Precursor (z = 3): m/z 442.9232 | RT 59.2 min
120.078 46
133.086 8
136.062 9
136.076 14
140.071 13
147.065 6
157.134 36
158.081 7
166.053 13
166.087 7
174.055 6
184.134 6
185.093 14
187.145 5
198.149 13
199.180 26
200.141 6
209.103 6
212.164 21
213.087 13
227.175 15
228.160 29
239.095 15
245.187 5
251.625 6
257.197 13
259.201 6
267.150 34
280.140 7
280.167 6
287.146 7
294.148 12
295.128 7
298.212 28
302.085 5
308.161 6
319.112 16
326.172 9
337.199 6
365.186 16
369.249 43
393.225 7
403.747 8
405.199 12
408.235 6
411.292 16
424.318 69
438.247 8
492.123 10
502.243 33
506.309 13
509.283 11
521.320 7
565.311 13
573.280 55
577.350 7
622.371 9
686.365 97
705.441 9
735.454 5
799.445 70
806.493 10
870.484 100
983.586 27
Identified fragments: y1 at 166.053, y2 at 294.148, y3 at 365.186, y4 at 502.243, y4 2+ at 251.625, y5 at 573.280, y5 2+ at 287.146, y6 at 686.365, y7 at 799.445, y8 at 870.484, y9 at 983.586, y4-CH4SO at 438.247, y5-CH4SO at 509.283, y6-CH4SO at 622.371, y7-CH4SO at 735.454, y8-CH4SO at 806.493, b2-H2O at 213.087, b3-H2O at 326.172, int(AHA) at 280.140, int(LIA) at 298.212, int(HAK) at 337.199, int(ALLA) at 369.249, int(LAHA) at 393.225, int(AHAK) at 408.235
Top candidate: ETLIALLAHAKM(+15.99), probability 99%
Mods: oxidation on M12
Monoisotopic mass: 1325.7377 Da
Protein's organism: Homo sapiens
Residues whose order the peaks leave open: E1-L3

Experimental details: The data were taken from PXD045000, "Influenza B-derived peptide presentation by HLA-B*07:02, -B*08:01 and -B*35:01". Sample species: Homo sapiens. The sample: strain: C1R.B*35:01; material: B-lymphoblastoid cells; genotype: transfected with HLA-B*35:01; treatment: uninfected; extract: HLA class I peptides immunopurified with W6/32 antibody; fraction: pool 2. Measurement was carried out with no protease digestion. Instrument of acquisition: Q Exactive.